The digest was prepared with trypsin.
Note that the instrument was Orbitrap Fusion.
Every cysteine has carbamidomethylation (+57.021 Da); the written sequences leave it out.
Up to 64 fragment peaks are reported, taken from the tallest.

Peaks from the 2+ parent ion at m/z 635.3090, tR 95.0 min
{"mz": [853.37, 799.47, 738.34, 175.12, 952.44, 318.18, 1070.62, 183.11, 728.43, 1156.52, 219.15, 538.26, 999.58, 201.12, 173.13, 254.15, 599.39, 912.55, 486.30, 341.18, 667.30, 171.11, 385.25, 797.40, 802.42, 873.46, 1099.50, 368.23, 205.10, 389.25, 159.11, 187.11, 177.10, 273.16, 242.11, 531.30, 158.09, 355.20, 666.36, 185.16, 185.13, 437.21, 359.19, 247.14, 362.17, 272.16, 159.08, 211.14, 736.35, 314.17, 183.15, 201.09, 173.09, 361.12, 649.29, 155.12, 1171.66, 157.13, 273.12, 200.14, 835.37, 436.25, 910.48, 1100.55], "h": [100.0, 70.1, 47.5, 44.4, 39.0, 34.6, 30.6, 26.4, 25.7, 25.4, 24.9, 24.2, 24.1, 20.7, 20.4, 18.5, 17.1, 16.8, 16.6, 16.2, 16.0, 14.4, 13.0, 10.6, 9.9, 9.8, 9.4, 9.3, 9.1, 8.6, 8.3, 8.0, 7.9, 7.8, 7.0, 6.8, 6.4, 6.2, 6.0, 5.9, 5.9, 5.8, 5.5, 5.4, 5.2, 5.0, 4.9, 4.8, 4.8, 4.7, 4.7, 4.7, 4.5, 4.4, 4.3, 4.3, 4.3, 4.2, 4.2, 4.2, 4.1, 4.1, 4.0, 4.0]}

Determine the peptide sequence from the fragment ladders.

The precursor at m/z 635.3090, charge 2+, has a neutral mass of 1268.603 Da.

Starting from water plus a proton (19.018), the y series reads from the C-terminus:
y1 175.12: +156.10 = R
y3 437.21: +262.09 = possibly D + F, or M + M
y4 538.26: +101.05 = T
y5 667.30: +129.04 = E
y6 738.34: +71.04 = A
y7 853.37: +115.03 = D
y8 952.44: +99.07 = V
y9 1099.50: +147.06 = F
y10 1156.52: +57.02 = G
Subtracting the last y ion from MH+: 113.09 = L/I

b ladder as read from the N-terminus, with a proton (1.007) as the base:
b2 171.11: +170.10 = possibly A + V, or G + L/I
b3 318.18: +147.07 = F

What the steps support is LGFVDAET{262.09}R; they leave the rest open. L stands for leucine or isoleucine, which have the same mass.

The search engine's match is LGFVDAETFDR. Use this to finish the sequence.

- FD: calculated 262.095, observed 262.09
The whole peptide comes to 1268.604 Da, against 1268.603 measured.

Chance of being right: 99%
Labelled peaks:
175.12	y1
437.21	y3
538.26	y4
667.30	y5
738.34	y6
853.37	y7
952.44	y8
1099.50	y9
1156.52	y10
171.11	b2
318.18	b3
158.09	y1-17
273.12	y2-17
649.29	y5-18
173.09	int. AE-28
177.10	int. GF-28
201.09	int. AE
205.10	int. GF
219.15	int. FV-28
247.14	int. FV
362.17	int. FVD